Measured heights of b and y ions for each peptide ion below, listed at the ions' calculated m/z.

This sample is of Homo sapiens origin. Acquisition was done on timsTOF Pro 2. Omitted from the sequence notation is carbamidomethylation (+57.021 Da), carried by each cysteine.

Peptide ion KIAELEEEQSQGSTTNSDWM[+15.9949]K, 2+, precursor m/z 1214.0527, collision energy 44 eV
442.2660/100 <b(4)> | 480.2275/72 <y(3)>
682.2865/51 <y(5)> | 796.3294/70 <y(6)>
813.4352/70 <b(7)> | 1157.5685/47 <b(10)>
1485.6274/46 <y(13)>

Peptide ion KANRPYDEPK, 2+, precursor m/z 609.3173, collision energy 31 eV
244.1656/28 <y(2)> | 314.1823/39 <b(3)>
373.2082/31 <y(3)> | 567.3362/21 <b(5)>
651.2985/24 <y(5)> | 730.3995/15 <b(6)>
748.3512/12 <y(6)> | 845.4265/82 <b(7)>
974.4690/100 <b(8)> | 1018.4952/14 <y(8)>
1089.5323/18 <y(9)>

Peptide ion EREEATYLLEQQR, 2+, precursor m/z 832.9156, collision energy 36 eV
431.2361/100 <y(3)> | 716.3210/88 <b(6)>
879.3843/46 <b(7)> | 992.4683/98 <b(8)>
1105.5524/85 <b(9)> | 1234.5950/29 <b(10)>
1250.6376/85 <y(10)>

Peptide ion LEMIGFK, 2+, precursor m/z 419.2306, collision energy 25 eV
294.1812/51 <y(2)> | 351.2027/88 <y(3)>
464.2867/85 <y(4)> | 595.3272/100 <y(5)>
724.3698/89 <y(6)>

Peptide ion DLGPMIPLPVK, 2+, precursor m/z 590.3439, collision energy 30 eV
229.1183/14 <b(2)> | 286.1397/21 <b(3)>
343.2340/22 <y(3)> | 383.1925/17 <b(4)>
456.3181/16 <y(4)> | 514.2330/18 <b(5)>
553.3708/100 <y(5)> | 627.3171/13 <b(6)>
666.4549/23 <y(6)> | 724.3698/15 <b(7)>
797.4954/21 <y(7)> | 837.4539/20 <b(8)>
894.5481/34 <y(8)> | 951.5696/49 <y(9)>
1033.5751/20 <b(10)>

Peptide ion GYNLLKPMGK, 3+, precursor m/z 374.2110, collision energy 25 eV
335.1747/88 <y(3)> | 432.2275/100 <y(4)>
448.2191/39 <b(4)> | 560.3225/46 <y(5)>
673.4066/12 <y(6)>

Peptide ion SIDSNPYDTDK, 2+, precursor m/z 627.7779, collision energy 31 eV
262.1397/10 <y(2)> | 316.1503/18 <b(3)>
363.1874/19 <y(3)> | 403.1823/9 <b(4)>
478.2144/34 <y(4)> | 517.2253/16 <b(5)>
641.2777/11 <y(5)> | 738.3304/100 <y(6)>
852.3734/31 <y(7)> | 892.3683/6 <b(8)>
939.4054/23 <y(8)> | 1054.4324/28 <y(9)>

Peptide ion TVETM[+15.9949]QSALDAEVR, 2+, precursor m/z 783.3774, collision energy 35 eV
274.1874/95 <y(2)> | 330.1660/31 <b(3)>
403.2299/28 <y(3)> | 431.2137/66 <b(4)>
474.2671/29 <y(4)> | 578.2490/100 <b(5)>
589.2940/55 <y(5)> | 702.3781/59 <y(6)>
706.3076/48 <b(6)> | 773.4152/41 <y(7)>
793.3397/90 <b(7)> | 860.4472/53 <y(8)>
864.3768/75 <b(8)> | 977.4608/12 <b(9)>
988.5058/62 <y(9)> | 1135.5413/45 <y(10)>
1236.5889/31 <y(11)> | 1292.5675/30 <b(12)>

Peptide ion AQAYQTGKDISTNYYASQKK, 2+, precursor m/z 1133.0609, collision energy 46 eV
434.2034/68 <b(4)> | 490.2984/68 <y(4)>
720.3311/66 <b(7)> | 724.3988/99 <y(6)>
963.4531/100 <b(9)> | 1001.5051/52 <y(8)>
1189.5848/62 <y(10)>

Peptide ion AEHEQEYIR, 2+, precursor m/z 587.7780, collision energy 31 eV
338.1459/14 <b(3)> | 451.2664/6 <y(3)>
467.1885/18 <b(4)> | 580.3090/27 <y(4)>
595.2471/21 <b(5)> | 708.3675/100 <y(5)>
724.2897/26 <b(6)> | 837.4101/23 <y(6)>
887.3530/12 <b(7)> | 974.4690/22 <y(7)>